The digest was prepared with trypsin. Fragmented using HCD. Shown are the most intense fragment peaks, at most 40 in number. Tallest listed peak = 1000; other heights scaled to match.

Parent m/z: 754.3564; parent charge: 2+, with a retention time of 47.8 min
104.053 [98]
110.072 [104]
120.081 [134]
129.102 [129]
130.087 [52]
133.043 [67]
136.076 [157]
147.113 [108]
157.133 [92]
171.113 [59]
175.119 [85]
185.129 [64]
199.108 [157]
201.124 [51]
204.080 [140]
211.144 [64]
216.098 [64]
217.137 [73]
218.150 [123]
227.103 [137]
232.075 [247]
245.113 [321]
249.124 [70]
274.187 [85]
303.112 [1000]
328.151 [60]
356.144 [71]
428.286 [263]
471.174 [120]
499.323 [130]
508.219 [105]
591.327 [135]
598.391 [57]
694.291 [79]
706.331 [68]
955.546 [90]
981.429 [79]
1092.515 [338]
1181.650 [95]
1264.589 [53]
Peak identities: b3 (303.11), y9 (1092.52), b2 (232.08), a2 (204.08), y1-H2O (129.10), y1 (147.11), y4 (508.22), a1 (133.04), y1-NH3 (130.09)
Likeliest peptide: C(cam)AAIPTSLWC(cam)SNK
ID confidence: 99%
Lower-ranked matches: none in contention
Modified residues: carbamidomethylation on C1 and carbamidomethylation on C10; Elemental formula: C64H102N18O20S2; Precursor mass error: +1.5 ppm; Share of listed intensity explained: 40%; Neutral mass: 1506.698 Da; Peptide ends: one end was not made by the enzyme; Order not fixed by the main ion series: C1-A2, P5-W9, C10-N12